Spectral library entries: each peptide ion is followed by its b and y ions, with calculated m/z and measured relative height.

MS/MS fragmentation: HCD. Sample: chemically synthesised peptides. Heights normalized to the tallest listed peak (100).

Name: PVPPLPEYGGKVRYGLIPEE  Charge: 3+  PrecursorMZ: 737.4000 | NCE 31
- peak 148.060 I=10 <y1>
- peak 197.128 I=22 <b2>
- peak 277.103 I=5 <y2>
- peak 294.181 I=1 <b3>
- peak 374.156 I=100 <y3>
- peak 487.240 I=2 <y4>
- peak 853.941 I=6 <y15^2+>
- peak 919.022 I=1 <b17^2+>
- peak 959.009 I=5 <y17^2+>
- peak 1007.520 I=50 <b10>
- peak 1706.875 I=1 <y15>

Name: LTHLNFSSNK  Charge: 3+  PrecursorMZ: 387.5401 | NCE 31
- peak 147.113 I=44 <y1>
- peak 215.139 I=2 <b2>
- peak 218.114 I=2 <y4^2+>
- peak 261.156 I=50 <y2>
- peak 290.166 I=12 <b5^2+>
- peak 291.648 I=2 <y5^2+>
- peak 348.188 I=73 <y3>
- peak 352.198 I=100 <b3>
- peak 435.220 I=98 <y4>
- peak 465.282 I=20 <b4>
- peak 473.741 I=29 <y8^2+>
- peak 507.754 I=1 <b9^2+>
- peak 524.265 I=17 <y9^2+>
- peak 579.325 I=25 <b5>
- peak 582.288 I=26 <y5>
- peak 696.331 I=23 <y6>
- peak 726.393 I=5 <b6>
- peak 809.415 I=40 <y7>

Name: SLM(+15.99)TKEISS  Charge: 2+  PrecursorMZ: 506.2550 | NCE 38
- peak 106.050 I=93 <y1>
- peak 193.082 I=100 <y2>
- peak 201.123 I=79 <b2>
- peak 348.159 I=31 <b3>
- peak 449.206 I=11 <b4>
- peak 563.304 I=22 <y5>
- peak 577.301 I=23 <b5>
- peak 664.351 I=23 <y6>
- peak 706.344 I=84 <b6>
- peak 811.387 I=27 <y7>

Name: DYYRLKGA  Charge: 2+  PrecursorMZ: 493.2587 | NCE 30
- peak 147.076 I=43 <y2>
- peak 275.171 I=15 <y3>
- peak 279.098 I=29 <b2>
- peak 299.635 I=2 <b4^2+>
- peak 354.214 I=15 <y6^2+>
- peak 388.255 I=6 <y4>
- peak 420.224 I=8 <b6^2+>
- peak 435.745 I=72 <y7^2+>
- peak 442.161 I=3 <b3>
- peak 448.735 I=32 <b7^2+>
- peak 544.357 I=26 <y5>
- peak 598.262 I=26 <b4>
- peak 707.420 I=100 <y6>
- peak 711.346 I=26 <b5>
- peak 839.441 I=43 <b6>
- peak 870.483 I=5 <y7>